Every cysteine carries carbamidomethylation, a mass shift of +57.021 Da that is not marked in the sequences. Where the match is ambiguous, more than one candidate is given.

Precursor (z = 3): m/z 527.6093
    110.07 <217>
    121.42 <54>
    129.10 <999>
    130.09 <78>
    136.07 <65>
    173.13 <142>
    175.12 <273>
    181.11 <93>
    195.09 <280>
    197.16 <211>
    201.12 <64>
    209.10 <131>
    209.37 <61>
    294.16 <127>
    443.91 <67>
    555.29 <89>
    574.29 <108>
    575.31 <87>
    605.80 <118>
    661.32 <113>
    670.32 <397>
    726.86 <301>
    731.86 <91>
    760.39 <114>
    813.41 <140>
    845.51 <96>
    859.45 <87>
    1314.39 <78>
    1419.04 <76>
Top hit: KIEEVHRDAAQER
Confidence in the match: very strong
Mods: none
Formula: C65H109N23O23
Calculated monoisotopic mass: 1579.8067 Da
Error: -0.4 ppm
Intensity explained: 34%
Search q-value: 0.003
Peak assignments:
- Imm-H, 110.07
- y1, 175.12
- y5, 574.29
- b10²⁺, 575.31
- y10²⁺, 605.80
- y11-H2O²⁺, 661.32
- y11²⁺, 670.32
- y12²⁺, 726.86

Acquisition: Sample source (organism): Arabidopsis thaliana. Proteolytic enzyme: trypsin.